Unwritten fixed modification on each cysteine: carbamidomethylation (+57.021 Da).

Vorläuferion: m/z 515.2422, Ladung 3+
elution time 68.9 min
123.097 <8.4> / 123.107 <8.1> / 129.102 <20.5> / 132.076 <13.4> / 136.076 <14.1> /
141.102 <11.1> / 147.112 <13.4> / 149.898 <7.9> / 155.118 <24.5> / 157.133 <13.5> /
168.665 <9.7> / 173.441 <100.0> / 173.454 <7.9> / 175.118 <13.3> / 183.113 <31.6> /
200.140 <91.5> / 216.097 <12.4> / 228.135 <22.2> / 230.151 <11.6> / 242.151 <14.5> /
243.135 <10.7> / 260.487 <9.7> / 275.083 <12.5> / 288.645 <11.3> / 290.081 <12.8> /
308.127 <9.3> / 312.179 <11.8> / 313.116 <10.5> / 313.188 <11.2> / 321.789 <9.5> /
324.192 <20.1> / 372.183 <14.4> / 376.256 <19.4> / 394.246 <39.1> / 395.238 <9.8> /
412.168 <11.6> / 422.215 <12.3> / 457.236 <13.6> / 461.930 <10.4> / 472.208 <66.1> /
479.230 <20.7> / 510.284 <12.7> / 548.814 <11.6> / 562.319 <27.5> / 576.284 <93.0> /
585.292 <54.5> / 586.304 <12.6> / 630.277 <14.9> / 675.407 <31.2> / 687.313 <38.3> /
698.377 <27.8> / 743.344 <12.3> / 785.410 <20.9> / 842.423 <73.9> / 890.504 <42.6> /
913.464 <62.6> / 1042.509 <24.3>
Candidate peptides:
  NLNCEAGSLLCHR	99%
Modified residues: only the fixed ones; Chemical formula: C61H102N22O21S2; Calculated mass: 1542.7031 Da; Error: +1.1 ppm; Matched intensity: 36%; Backbone bonds with an ion: 10 of 12; Protein match: Dual specificity testis-specific protein kinase 1 (Tesk1, O70146); Location: 597-609; Taxon: Mus musculus; Observed mass: 1542.705 Da
Explained peaks: 175.118 -> y1, 312.179 -> y2, 472.208 -> y3, 585.292 -> y4, 698.377 -> y5, 785.410 -> y6, 842.423 -> y7, 913.464 -> y8, 457.236 -> y8²⁺, 1042.509 -> y9, 228.135 -> b2, 200.140 -> a2, 216.097 -> internal AGS

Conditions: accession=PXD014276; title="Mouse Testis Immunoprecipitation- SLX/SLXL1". The sample was sourced from Mus musculus. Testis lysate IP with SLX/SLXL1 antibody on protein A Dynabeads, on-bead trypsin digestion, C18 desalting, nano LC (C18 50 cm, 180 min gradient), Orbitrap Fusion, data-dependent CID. Sample conditions: material: testis lysate; treatment: SLX/SLXL1 antibody immunoprecipitation. Digest: trypsin. The fragments were produced by HCD.